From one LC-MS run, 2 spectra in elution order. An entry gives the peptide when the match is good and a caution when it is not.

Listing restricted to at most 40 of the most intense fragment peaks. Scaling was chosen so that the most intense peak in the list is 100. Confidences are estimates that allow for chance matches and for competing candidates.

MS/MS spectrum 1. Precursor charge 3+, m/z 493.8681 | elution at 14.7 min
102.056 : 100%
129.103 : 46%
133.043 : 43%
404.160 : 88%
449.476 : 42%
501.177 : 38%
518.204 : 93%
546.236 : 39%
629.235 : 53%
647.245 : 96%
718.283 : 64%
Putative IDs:
#1 KC[Carbamidomethyl]AADESAENC[Carbamidomethyl]D[Dehydrated]K, tentative, 40%
Peak labels:
102.056 : 100% E immonium
129.103 : 46% y1-H2O
133.043 : 43% C(cam) immonium
404.160 : 88% y3
449.476 : 42% none
501.177 : 38% y4-NH3
518.204 : 93% y4
546.236 : 39% b5
629.235 : 53% y5-H2O
647.245 : 96% y5
718.283 : 64% y6

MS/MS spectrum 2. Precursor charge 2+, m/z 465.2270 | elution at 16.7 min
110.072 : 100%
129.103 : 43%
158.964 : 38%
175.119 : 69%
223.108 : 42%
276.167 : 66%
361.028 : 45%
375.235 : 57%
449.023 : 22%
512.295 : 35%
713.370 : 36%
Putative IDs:
#1 ESSNHVTR, confident, 99%
Error: +3.4 ppm | Cleavages seen: 5 of 7
Peak labels:
110.072 : 100% H immonium
129.103 : 43% none
158.964 : 38% none
175.119 : 69% y1
223.108 : 42% none
276.167 : 66% y2
361.028 : 45% none
375.235 : 57% y3
449.023 : 22% none
512.295 : 35% y4
713.370 : 36% y6

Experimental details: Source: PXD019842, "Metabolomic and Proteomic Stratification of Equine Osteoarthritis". The sample was taken from Equus caballus. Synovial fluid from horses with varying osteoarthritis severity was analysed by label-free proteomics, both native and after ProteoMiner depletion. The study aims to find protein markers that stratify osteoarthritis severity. Sample details: material: synovial fluid; extract: native (no depletion). Peptides were produced with trypsin as the protease. Instrument of acquisition: Q Exactive.